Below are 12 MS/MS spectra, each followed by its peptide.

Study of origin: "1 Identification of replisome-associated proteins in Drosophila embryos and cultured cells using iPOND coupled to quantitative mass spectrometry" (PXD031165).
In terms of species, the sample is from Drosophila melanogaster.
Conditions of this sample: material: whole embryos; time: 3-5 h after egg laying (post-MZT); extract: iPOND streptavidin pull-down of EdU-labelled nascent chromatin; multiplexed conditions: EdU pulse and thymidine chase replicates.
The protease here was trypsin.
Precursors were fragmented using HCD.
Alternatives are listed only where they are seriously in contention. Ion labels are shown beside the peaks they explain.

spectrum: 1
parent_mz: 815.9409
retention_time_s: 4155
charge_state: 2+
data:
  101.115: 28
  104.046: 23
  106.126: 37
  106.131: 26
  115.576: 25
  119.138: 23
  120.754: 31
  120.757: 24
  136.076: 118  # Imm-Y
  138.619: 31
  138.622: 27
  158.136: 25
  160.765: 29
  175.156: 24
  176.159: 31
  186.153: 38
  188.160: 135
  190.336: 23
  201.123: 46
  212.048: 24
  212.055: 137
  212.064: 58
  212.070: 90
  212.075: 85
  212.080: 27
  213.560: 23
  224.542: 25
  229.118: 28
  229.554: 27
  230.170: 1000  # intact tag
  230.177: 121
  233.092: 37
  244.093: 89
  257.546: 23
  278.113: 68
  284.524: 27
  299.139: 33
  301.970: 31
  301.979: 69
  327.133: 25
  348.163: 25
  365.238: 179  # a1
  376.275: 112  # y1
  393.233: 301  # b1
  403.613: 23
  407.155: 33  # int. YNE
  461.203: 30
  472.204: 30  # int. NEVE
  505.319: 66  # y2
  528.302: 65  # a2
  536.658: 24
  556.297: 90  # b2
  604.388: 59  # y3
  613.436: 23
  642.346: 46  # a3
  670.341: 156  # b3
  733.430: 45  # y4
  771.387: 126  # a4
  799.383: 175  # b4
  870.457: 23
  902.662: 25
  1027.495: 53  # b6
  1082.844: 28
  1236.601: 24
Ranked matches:
#1 (+229.16)-YYNEVEVEK(+229.16) | 0.99
Calculated monoisotopic mass: 1629.8656 Da

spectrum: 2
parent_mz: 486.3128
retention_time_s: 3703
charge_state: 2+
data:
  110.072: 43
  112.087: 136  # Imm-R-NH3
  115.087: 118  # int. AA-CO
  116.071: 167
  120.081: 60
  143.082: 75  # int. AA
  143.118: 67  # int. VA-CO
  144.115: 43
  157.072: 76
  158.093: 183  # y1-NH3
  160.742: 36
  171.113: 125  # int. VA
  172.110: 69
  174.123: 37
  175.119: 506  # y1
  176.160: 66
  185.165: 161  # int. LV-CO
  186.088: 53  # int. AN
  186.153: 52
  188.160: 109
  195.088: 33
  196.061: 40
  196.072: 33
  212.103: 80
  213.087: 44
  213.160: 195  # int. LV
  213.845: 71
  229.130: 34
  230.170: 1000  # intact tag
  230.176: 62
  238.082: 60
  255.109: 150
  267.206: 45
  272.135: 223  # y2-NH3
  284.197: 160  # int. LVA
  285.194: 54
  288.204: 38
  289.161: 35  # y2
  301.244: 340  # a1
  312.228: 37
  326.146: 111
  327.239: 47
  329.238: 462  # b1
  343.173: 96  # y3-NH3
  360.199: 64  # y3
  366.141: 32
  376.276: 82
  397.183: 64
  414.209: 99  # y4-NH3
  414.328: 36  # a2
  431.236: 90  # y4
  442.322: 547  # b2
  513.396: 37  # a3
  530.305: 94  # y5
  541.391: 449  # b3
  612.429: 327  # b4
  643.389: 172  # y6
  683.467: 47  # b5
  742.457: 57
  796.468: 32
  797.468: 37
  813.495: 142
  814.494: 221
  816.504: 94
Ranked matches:
#1 (+229.16)-VLVAANR | 0.99
Calculated monoisotopic mass: 970.6127 Da; Organism: Drosophila melanogaster

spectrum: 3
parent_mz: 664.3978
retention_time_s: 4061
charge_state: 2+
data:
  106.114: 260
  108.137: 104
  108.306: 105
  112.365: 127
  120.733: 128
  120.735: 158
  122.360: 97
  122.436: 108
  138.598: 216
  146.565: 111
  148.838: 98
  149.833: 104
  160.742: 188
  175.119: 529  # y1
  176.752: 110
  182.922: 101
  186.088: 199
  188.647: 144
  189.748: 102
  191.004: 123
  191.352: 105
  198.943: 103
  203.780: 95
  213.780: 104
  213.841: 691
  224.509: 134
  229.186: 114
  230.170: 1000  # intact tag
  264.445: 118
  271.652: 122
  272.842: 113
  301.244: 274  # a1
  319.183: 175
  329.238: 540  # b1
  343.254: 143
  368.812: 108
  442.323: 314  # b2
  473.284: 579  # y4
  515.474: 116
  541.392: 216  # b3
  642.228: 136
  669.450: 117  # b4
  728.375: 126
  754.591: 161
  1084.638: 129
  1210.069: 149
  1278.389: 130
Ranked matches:
#1 (+229.16)-VIVQADGQLR | 0.99
Calculated monoisotopic mass: 1326.7822 Da; Organism: Drosophila melanogaster

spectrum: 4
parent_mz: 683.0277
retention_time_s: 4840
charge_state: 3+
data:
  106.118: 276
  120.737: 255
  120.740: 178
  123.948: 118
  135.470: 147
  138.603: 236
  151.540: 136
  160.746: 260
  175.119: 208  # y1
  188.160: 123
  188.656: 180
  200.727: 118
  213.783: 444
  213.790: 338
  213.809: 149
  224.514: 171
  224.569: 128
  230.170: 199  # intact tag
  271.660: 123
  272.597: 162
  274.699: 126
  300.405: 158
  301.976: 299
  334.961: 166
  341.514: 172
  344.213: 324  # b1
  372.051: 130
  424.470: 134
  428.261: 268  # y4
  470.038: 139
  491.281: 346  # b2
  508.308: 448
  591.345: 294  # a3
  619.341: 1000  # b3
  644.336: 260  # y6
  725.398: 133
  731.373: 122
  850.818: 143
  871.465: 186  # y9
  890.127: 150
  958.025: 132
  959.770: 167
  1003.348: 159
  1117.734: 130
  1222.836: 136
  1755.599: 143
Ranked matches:
#1 (+229.16)-NFQILSEDGGLSEVGPR | 0.90
Calculated monoisotopic mass: 2046.0585 Da; Organism: Drosophila melanogaster

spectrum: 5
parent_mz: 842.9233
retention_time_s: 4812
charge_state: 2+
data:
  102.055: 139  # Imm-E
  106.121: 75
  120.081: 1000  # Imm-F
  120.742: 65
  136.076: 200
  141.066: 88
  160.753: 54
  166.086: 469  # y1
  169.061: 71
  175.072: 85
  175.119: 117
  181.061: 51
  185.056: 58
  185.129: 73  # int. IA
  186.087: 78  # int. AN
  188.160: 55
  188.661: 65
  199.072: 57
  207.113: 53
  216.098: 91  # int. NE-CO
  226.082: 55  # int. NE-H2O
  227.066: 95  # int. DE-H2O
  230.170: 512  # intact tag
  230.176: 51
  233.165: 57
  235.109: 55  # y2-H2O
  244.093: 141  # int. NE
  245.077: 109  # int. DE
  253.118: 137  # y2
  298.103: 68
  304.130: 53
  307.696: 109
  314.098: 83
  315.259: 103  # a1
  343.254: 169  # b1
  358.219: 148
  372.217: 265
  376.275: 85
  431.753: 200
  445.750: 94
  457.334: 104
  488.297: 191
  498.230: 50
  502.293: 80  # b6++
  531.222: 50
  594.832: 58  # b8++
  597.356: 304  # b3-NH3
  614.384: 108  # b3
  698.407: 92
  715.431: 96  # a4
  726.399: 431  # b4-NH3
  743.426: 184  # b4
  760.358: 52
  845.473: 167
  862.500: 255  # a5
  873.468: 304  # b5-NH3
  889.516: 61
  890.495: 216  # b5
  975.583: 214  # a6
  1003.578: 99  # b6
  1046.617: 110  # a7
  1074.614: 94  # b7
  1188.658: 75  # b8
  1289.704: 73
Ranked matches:
#1 (+229.16)-IRDEFIANEDSF | 0.99
Calculated monoisotopic mass: 1683.8307 Da; Organism: Drosophila melanogaster

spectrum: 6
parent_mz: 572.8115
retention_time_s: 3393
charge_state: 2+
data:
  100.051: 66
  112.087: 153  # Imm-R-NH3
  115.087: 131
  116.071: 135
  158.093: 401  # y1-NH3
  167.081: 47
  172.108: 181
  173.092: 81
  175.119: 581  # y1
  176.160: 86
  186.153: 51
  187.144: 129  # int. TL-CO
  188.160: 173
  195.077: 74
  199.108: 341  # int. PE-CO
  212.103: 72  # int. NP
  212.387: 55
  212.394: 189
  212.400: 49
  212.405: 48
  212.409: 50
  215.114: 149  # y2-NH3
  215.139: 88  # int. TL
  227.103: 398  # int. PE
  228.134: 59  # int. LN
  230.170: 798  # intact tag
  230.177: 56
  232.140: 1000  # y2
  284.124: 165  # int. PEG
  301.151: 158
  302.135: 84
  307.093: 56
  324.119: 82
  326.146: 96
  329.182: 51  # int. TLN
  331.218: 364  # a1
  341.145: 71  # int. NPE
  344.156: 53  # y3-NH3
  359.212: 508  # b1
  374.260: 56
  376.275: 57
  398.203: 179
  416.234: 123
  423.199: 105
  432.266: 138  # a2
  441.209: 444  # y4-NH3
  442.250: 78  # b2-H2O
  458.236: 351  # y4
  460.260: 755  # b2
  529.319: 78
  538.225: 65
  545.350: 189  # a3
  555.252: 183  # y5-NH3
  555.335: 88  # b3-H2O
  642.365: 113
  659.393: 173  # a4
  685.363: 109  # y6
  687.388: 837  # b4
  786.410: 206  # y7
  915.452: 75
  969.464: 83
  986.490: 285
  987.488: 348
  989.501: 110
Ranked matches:
#1 (+229.16)-ETLNPEGR | 0.99
Calculated monoisotopic mass: 1143.6087 Da; Organism: Drosophila melanogaster

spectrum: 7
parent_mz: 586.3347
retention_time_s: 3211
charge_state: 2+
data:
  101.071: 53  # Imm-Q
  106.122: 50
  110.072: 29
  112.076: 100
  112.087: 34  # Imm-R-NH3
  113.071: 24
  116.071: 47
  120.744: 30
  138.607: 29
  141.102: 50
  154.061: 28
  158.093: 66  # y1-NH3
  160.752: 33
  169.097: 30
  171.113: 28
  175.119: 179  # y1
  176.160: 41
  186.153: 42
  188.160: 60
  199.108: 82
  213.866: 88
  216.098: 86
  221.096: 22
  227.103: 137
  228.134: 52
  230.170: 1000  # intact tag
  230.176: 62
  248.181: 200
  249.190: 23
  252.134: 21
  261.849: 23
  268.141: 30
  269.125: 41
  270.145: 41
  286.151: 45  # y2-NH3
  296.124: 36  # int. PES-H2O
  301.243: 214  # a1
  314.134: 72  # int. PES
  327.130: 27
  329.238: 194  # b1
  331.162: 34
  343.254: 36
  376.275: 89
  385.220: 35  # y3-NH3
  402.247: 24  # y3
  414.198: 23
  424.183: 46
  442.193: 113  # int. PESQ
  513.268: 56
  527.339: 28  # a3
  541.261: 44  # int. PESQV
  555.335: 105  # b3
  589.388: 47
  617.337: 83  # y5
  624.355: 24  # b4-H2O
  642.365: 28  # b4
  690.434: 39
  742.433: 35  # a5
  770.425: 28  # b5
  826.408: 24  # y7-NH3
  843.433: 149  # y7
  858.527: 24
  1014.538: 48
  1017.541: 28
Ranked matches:
#1 (+229.16)-VPESQVQR | 0.95
Calculated monoisotopic mass: 1170.6560 Da; Organism: Drosophila melanogaster

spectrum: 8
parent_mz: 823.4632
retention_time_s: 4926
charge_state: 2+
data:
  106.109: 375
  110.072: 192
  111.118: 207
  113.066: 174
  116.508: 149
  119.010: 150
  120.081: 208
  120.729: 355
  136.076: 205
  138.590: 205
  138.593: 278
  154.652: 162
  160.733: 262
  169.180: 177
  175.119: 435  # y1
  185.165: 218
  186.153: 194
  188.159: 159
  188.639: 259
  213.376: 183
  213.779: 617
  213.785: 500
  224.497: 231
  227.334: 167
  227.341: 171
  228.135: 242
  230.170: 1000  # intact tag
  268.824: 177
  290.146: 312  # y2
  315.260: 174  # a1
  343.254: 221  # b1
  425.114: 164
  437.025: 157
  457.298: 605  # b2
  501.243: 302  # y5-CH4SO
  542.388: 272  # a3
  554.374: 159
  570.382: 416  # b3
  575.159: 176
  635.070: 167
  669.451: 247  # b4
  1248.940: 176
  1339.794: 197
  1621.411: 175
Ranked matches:
#1 (+229.16)-LNIVIVAEGAM(+15.99)DR | 0.99
Calculated monoisotopic mass: 1644.9072 Da

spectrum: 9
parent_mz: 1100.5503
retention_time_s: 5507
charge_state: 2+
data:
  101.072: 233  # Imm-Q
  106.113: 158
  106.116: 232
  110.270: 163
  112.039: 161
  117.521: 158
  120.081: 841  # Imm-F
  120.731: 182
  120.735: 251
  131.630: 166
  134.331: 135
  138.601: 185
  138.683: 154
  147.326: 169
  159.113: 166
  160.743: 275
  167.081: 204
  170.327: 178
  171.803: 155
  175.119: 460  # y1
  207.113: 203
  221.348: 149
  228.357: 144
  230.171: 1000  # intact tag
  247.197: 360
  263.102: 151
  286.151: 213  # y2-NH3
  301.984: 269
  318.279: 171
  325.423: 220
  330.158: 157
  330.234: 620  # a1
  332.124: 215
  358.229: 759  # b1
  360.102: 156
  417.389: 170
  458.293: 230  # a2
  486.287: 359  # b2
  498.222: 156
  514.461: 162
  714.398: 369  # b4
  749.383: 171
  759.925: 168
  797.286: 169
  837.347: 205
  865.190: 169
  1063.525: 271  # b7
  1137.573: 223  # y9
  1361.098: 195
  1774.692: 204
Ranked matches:
#1 (+229.16)-QQLDSFDEFIQMSVQR | 0.90
Calculated monoisotopic mass: 2199.0833 Da; Organism: Drosophila melanogaster

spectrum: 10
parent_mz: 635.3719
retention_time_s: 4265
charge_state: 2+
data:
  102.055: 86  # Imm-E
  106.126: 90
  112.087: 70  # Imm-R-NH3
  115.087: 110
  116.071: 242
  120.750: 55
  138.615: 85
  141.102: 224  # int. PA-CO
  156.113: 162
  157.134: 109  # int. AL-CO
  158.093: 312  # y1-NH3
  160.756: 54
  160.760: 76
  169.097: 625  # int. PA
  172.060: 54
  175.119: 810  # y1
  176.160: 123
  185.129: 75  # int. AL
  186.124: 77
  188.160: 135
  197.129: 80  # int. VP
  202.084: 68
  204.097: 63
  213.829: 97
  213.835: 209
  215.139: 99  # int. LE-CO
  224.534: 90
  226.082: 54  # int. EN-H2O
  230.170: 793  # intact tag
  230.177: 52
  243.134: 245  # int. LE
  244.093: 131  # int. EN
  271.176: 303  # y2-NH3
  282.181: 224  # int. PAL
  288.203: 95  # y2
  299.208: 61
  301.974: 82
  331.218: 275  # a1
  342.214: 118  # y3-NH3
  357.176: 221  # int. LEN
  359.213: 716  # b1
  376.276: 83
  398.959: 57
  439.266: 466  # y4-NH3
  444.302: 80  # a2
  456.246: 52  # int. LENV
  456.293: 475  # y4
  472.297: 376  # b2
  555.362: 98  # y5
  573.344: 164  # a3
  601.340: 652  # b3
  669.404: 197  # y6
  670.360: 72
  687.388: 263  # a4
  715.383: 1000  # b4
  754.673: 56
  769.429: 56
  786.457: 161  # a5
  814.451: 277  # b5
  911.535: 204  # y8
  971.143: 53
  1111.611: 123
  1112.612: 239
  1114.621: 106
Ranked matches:
#1 (+229.16)-ELENVPALR | 0.99
Calculated monoisotopic mass: 1268.7291 Da; Organism: Drosophila melanogaster

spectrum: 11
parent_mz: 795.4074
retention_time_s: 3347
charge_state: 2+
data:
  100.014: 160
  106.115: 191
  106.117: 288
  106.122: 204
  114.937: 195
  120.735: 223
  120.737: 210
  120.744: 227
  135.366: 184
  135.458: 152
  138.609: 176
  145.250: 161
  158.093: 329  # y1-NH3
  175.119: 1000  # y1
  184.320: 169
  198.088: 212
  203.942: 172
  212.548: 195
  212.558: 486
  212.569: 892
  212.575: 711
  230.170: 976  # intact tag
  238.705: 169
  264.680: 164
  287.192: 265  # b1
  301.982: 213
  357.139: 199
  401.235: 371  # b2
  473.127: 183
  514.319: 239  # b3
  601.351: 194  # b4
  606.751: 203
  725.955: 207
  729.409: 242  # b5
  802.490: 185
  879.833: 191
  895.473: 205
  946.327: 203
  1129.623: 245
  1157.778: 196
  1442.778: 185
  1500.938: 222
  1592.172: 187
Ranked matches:
#1 (+229.16)-GNLSQENNISER | 0.99
Calculated monoisotopic mass: 1588.8008 Da; Organism: Drosophila melanogaster

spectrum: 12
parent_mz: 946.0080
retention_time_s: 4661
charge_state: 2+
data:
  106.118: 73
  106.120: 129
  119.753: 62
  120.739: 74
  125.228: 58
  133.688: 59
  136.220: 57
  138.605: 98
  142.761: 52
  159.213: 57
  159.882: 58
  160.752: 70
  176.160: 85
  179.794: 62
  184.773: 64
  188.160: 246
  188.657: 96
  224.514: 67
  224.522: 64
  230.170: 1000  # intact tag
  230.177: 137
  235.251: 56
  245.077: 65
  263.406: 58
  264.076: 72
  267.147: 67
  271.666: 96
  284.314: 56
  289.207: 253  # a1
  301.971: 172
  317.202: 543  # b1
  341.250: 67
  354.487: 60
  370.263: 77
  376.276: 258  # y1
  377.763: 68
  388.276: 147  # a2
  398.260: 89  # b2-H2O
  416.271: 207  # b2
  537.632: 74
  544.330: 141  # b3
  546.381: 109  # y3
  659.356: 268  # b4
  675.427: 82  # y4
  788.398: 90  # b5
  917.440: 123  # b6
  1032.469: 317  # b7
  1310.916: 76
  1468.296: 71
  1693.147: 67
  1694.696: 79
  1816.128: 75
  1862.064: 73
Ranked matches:
#1 (+229.16)-SVQDEEDALEGLK(+229.16) | 0.99
Calculated monoisotopic mass: 1889.9988 Da; Organism: Drosophila melanogaster